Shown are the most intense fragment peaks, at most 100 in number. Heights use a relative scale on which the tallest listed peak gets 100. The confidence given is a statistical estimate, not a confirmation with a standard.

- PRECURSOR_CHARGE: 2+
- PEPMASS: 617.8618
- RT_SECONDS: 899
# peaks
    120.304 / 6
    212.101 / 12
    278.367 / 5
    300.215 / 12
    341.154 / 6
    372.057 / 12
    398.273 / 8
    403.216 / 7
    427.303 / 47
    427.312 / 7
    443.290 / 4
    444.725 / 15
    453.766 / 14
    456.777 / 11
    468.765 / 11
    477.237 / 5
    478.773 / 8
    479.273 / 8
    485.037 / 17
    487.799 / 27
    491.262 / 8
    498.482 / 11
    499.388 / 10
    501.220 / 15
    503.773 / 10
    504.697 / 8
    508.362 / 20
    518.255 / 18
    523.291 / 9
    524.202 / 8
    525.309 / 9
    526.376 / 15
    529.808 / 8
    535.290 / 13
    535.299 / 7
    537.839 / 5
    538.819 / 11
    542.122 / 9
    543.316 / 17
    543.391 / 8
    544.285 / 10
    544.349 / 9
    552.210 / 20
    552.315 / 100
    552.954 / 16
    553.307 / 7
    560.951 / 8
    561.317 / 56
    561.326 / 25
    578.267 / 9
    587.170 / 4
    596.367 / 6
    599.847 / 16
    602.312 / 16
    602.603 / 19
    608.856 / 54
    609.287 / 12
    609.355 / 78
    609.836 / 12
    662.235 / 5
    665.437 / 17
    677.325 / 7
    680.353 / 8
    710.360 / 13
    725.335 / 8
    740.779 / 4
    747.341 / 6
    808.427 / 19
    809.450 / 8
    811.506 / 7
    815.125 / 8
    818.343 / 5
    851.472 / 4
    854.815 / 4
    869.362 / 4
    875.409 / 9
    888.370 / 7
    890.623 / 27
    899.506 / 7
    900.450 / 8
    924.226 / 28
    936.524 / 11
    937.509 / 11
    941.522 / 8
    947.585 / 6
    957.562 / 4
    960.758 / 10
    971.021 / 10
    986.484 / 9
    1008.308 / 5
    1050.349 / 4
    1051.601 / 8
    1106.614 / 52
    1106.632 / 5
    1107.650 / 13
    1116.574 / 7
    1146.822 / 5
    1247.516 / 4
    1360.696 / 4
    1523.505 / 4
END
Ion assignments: 808.427 (y6); 936.524 (y7); 468.765 (y7++); 525.309 (y8++); 1106.614 (y9); 427.303 (b4); 526.376 (b5); 487.799 (b8++); 552.315 (b9++); 508.362 (b5-H2O); 957.562 (b8-NH3); 543.316 (b9-H2O++); 608.856 (p-H2O++); 609.355 (p-NH3++)
Peptide matches: {"KGLKVREYEL": "99%"}
Theoretical neutral mass: 1233.7081 Da | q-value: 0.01 | Source protein: Large ribosomal subunit protein uL5 (Rpl11, Q9CXW4) | Position in protein: 85-94 | Observed mass: 1233.709 Da

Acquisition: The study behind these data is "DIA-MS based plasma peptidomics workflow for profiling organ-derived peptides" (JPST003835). Source organism: Mus musculus. Experimental condition: material: plasma; extract: endogenous peptide extract. The spectra come from peptides that were not subjected to protease digestion. Spectra from timsTOF HT.